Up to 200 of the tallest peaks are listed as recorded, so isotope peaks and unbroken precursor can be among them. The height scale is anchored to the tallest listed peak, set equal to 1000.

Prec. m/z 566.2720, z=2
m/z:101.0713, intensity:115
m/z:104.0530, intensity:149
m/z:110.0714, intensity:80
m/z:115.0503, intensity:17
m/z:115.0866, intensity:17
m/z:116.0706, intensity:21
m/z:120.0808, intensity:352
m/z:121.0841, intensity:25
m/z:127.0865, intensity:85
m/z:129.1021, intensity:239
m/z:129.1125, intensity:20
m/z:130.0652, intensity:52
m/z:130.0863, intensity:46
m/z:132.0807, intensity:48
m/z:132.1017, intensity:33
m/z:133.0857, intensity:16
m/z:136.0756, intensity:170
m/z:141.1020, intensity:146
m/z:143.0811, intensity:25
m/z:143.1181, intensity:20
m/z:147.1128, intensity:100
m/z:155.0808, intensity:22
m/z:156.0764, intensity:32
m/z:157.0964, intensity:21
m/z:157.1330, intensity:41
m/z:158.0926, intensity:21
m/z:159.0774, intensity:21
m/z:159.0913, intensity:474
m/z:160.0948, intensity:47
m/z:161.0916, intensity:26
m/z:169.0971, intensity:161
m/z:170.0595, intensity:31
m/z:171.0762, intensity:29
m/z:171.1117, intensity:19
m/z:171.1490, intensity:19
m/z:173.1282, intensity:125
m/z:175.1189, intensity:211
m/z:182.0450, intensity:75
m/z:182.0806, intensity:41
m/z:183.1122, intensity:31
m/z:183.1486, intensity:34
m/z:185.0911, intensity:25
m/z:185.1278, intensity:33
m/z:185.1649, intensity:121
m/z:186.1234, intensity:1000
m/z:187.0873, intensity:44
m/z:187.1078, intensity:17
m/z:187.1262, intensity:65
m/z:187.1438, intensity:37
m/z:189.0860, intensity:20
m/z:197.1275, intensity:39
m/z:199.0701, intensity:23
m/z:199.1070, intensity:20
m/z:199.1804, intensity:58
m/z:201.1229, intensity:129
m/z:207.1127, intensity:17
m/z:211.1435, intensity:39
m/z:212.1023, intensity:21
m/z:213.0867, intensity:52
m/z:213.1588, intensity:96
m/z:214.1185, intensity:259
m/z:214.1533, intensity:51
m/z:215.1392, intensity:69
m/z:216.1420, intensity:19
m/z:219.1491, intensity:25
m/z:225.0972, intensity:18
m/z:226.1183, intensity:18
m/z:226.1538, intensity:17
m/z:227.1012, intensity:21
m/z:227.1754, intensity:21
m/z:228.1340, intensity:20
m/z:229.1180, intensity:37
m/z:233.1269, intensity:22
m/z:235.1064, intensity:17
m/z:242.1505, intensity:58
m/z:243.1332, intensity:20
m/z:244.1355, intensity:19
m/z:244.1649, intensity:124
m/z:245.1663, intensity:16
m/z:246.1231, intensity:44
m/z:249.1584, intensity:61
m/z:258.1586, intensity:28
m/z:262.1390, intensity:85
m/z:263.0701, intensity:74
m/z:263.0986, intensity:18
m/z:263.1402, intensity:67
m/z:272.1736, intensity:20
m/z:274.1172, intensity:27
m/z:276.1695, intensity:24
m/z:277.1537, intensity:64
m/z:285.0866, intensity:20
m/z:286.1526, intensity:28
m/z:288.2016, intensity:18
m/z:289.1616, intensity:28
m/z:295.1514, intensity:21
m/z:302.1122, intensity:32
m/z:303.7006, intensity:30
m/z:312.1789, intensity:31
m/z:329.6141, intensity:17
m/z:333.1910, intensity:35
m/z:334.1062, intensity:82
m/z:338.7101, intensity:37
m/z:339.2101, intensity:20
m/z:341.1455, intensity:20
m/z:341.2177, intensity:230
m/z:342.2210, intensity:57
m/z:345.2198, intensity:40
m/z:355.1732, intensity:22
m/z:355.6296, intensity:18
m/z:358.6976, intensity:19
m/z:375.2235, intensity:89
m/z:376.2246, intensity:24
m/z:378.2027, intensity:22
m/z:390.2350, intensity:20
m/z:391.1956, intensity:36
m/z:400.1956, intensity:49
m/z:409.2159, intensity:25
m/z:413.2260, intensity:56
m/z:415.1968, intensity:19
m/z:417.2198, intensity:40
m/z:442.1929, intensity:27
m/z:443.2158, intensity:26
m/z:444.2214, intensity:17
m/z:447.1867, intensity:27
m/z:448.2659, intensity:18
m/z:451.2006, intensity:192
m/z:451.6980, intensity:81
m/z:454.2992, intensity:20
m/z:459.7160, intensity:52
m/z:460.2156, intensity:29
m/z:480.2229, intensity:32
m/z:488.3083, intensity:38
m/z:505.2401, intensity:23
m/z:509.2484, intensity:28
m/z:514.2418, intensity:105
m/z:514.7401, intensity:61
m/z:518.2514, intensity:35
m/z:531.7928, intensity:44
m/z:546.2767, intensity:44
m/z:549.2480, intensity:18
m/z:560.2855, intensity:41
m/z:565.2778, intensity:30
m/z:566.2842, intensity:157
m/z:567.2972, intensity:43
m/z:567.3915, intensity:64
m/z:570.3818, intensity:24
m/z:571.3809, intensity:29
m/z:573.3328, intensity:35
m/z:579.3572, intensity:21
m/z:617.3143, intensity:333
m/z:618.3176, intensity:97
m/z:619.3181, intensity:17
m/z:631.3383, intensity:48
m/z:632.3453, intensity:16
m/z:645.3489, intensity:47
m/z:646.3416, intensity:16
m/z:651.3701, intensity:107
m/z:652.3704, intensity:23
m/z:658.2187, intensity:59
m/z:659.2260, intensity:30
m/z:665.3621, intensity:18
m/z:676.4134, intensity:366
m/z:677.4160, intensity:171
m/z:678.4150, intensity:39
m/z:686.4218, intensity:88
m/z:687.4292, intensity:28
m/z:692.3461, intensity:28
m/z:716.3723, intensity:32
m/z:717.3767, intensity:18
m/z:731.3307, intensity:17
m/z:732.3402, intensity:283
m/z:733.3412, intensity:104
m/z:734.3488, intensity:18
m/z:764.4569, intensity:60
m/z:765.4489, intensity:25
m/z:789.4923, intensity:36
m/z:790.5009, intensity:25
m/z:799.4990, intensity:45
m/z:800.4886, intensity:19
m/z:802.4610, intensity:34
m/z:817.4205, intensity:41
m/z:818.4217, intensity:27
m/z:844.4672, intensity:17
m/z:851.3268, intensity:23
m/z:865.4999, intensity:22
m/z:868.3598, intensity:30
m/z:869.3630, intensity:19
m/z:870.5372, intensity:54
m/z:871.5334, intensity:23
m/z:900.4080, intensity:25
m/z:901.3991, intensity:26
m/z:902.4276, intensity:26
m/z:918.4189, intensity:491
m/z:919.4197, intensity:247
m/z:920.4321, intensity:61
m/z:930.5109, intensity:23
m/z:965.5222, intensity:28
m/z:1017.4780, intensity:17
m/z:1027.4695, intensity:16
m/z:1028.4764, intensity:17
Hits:
1. NVWDGFTHR | 99%
Mods: none | Calculated monoisotopic mass: 1130.5257 Da | Share of listed intensity explained: 39% | Backbone bonds with an ion: 8 of 8 | Observed mass: 1130.529 Da | Cleavage: one end was not made by the enzyme | Stretches of unproven order: none
Assigned peaks: imm H 110.0714, imm F 120.0808, imm F M+1 121.0841, imm R 129.1125, y1-17 158.0926, imm W 159.0913, imm W M+1 160.0948, y1 175.1189, a2 186.1234, a2 M+1 187.1262, b2 214.1185, int VW-28 258.1586, int WD-28 274.1172, int VW 286.1526, y2-17 295.1514, int WD 302.1122, y2 312.1789, b3 400.1956, y3 413.2260, y7-17^2 451.2006, y7-17^2 M+1 451.6980, y7^2 459.7160, y7^2 M+1 460.2156, y8^2 509.2484, y4 560.2855, y5 617.3143, y5 M+1 618.3176, y5 M+2 619.3181, y6 732.3402, y6 M+1 733.3412, y6 M+2 734.3488, y7-18 900.4080, y7-17 901.3991, y7 918.4189, y7 M+1 919.4197, y8 1017.4780

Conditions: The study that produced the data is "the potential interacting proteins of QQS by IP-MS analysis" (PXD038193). The sample was sourced from Arabidopsis thaliana. The sample: material: anthers; time: flower stage 12-15; genotype: wild type; extract: anti-FLAG immunoprecipitation. Digestion: trypsin. Acquired on LTQ with HCD.